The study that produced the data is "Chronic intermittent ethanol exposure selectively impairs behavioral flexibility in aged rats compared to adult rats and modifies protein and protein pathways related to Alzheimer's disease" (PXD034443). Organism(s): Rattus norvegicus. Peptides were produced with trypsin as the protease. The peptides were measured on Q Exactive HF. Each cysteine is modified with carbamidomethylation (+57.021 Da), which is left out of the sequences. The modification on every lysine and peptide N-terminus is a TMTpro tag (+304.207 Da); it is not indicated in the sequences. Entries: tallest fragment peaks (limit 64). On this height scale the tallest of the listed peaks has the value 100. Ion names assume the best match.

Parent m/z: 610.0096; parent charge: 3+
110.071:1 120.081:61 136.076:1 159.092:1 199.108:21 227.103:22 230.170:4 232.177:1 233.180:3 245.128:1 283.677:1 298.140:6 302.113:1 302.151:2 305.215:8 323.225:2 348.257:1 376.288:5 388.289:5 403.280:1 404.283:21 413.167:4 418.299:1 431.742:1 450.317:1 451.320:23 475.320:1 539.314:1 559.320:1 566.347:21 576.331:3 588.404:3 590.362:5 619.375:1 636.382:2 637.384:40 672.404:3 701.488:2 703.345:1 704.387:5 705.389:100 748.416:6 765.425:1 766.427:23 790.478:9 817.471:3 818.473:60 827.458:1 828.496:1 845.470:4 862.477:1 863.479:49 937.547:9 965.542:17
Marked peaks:
imm(F) 120.08
imm(W) 159.09
int(PE-CO) 199.11
int(PE) 227.10
int(FP) 245.13
y2++ 283.68
int(PEA) 298.14
int(WD) 302.11
intact tag 305.22
a1+ 376.29
b1+ 404.28
int(PEAD) 413.17
y1+ 451.32
y2+ 566.35
b2+ 590.36
y3-H2O+ 619.38
y3+ 637.38
b3+ 705.39
y4-H2O+ 748.42
y4+ 766.43
a4+ 790.48
b4+ 818.47
y5-H2O+ 845.47
y5+ 863.48
a5+ 937.55
b5+ 965.54
Interpretation: VWDLFPEADK
Confidence in the match: 99%
Modifications: only the fixed ones | Chemical formula: C74[13C]14H132N14[15N]4O23 | Calculated mass: 1827.0064 Da | Intensity explained: 90% | Bond coverage: 9 of 9 | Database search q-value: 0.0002